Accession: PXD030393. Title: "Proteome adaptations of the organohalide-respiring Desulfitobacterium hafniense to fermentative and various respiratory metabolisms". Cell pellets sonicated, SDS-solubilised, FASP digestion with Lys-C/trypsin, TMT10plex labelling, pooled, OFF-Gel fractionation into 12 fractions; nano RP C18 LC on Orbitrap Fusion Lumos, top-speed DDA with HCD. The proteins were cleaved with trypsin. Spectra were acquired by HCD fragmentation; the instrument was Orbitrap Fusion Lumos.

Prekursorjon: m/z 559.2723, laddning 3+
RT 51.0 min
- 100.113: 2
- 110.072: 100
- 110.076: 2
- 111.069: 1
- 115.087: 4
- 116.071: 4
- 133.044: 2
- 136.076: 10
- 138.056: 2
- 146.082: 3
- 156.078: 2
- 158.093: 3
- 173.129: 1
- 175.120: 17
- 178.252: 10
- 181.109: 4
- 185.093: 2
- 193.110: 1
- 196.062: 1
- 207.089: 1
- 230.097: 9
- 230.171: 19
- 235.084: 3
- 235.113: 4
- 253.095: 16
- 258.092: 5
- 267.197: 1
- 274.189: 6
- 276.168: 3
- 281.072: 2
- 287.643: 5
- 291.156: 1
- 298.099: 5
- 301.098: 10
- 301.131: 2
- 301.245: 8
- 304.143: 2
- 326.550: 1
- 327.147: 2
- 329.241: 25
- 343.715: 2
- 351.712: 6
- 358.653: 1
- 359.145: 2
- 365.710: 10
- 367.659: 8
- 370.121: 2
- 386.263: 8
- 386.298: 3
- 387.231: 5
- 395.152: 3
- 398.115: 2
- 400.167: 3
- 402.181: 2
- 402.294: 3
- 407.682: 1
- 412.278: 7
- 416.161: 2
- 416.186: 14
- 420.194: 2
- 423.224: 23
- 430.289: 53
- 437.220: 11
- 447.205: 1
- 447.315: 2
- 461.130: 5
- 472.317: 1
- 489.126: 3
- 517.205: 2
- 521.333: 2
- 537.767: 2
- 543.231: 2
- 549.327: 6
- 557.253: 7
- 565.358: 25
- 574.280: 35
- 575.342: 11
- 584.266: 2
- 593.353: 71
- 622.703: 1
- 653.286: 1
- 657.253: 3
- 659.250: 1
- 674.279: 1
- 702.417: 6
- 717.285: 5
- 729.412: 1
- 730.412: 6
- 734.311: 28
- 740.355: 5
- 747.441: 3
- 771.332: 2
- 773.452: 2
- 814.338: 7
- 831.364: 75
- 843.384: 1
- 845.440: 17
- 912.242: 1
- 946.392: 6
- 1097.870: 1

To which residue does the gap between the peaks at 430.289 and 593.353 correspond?
The separation is 163.064, consistent with tyrosine (Y) at residue mass 163.063.

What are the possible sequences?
{"[TMT6plex]-VTYHDPC[Carbamidomethyl]HM[Dioxidation]VR": "probable, 90%"}

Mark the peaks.
110.072 -> Imm-H; 133.044 -> Imm-C(cam); 136.076 -> Imm-Y; 158.093 -> y1-NH3+; 175.120 -> y1+; 230.097 -> int. PC[Carbamidomethyl]-CO; 230.171 -> tag ion; 253.095 -> int. HD; 258.092 -> int. PC[Carbamidomethyl]; 274.189 -> y2+; 287.643 -> y4++; 298.099 -> int. C[Carbamidomethyl]H; 301.098 -> int. HM[Dioxidation]; 301.131 -> int. YH; 301.245 -> a1+; 329.241 -> b1+; 359.145 -> y5-NH3++; 365.710 -> b4++; 367.659 -> y5++; 395.152 -> int. PC[Carbamidomethyl]H; 400.167 -> int. HM[Dioxidation]V; 402.181 -> int. TYH; 402.294 -> a2+; 412.278 -> b2-H2O+; 416.161 -> int. YHD; 416.186 -> y6++; 420.194 -> y3-NH3+; 423.224 -> b5++; 430.289 -> b2+; 437.220 -> y3+; 461.130 -> int. C[Carbamidomethyl]HM[Dioxidation]; 517.205 -> int. TYHD; 557.253 -> y4-NH3+; 565.358 -> a3+; 574.280 -> y4+; 575.342 -> b3-H2O+; 593.353 -> b3+; 657.253 -> int. PC[Carbamidomethyl]HM[Dioxidation]V; 674.279 -> y10++; 702.417 -> a4+; 717.285 -> y5-NH3+; 730.412 -> b4+; 734.311 -> y5+; 814.338 -> y6-NH3+; 831.364 -> y6+; 845.440 -> b5+; 946.392 -> y7+

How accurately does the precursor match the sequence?
The m/z calculates to 559.2676, so the error is +8.4 ppm.

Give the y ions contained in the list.
y1, y2, y3, y4, y5, y6, y7 and y10.

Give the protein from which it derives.
Glycolate oxidase iron-sulfur subunit (Dhaf_4384, B8FVI7), residues 304 to 314; number of other genes with the same peptide: 1.

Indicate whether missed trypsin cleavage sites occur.
No site was missed.